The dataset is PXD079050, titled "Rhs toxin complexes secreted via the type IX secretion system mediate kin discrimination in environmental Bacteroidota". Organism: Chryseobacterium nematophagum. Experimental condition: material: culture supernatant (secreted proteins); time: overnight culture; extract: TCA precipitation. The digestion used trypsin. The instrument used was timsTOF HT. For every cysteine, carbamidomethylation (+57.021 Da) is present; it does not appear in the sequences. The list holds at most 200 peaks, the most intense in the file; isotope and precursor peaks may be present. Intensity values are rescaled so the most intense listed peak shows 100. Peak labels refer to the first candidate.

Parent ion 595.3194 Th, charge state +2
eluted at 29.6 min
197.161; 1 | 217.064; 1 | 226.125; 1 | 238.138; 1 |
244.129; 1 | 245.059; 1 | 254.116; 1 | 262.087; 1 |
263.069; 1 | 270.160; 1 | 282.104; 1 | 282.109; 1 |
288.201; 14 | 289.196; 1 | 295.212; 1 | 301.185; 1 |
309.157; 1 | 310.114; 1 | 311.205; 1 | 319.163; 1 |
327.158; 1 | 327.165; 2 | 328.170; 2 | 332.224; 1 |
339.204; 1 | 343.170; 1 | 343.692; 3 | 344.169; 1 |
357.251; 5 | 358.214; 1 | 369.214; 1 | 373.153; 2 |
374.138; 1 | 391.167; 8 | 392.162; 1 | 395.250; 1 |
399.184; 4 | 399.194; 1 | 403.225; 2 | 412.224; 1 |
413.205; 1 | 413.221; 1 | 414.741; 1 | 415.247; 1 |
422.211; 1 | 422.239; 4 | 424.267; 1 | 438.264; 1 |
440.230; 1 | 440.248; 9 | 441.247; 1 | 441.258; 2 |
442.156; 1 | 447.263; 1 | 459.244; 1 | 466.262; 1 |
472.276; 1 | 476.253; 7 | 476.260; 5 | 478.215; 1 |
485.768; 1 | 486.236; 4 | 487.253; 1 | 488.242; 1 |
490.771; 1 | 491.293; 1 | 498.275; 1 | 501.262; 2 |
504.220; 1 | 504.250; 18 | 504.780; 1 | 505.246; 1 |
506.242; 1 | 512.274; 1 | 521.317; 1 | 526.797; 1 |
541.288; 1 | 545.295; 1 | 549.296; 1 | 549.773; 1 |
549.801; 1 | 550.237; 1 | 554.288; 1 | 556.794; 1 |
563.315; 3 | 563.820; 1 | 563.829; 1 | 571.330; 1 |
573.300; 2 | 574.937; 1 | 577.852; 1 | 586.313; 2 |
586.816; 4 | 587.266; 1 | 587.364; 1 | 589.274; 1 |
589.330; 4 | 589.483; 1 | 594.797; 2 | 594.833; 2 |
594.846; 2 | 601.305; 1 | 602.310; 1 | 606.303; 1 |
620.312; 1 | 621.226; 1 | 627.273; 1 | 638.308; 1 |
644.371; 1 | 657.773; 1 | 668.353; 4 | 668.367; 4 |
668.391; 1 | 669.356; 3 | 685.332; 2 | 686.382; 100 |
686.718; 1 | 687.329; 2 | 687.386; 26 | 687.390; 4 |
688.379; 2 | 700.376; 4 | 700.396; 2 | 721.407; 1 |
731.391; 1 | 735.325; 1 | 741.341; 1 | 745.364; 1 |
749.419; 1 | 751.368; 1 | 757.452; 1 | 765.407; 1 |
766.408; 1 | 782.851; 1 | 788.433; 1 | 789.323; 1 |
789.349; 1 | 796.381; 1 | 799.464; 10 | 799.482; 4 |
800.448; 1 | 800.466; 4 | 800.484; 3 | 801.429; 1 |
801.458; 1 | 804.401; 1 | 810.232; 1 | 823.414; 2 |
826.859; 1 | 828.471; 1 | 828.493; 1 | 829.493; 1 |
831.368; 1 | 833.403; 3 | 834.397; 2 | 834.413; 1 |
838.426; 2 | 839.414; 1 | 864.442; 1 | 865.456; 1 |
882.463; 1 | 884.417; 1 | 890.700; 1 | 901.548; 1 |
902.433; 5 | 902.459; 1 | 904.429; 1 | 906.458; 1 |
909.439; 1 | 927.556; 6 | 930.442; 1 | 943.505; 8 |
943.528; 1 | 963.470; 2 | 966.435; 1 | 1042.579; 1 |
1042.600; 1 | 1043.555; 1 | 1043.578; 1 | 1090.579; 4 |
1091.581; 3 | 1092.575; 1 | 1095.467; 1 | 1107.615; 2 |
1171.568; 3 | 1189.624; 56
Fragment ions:
288.201	y2 +LR
403.225	y3 +D
589.330	y5 +SV
686.382	y6 +P
343.692	y6++
799.464	y7 +I
927.556	y8 +K
1042.579	y9 +D
263.069	b2 +M(+15.99)D
391.167	b3 +K
504.250	b4 +I
601.305	b5 +P
902.433	b8 +SVD
668.367	y6-H2O
245.059	b2-H2O
327.165	b3-CH4SO
373.153	b3-H2O
374.138	b3-NH3
440.248	b4-CH4SO
486.236	b4-H2O
838.426	b8-CH4SO
884.417	b8-H2O
476.253	a4
563.315	precursor-CH4SO++
586.313	precursor-H2O++
1189.624	precursor
244.129	internal DK
399.184	internal PSVD
512.274	internal PSVDL
563.820	precursor-CH4SO++ isotope
687.386	y6 isotope
800.466	y7 isotope
1043.578	y9 isotope
Best match: M(+15.99)DKIPSVDLR (99%)
Mods: oxidation on M1; Theoretical neutral mass: 1188.6173 Da; Mass error: +5.9 ppm; Share of listed intensity explained: 61%; Measured neutral mass: 1188.624 Da; Order not fixed by the main ion series: S6-V7, L9-R10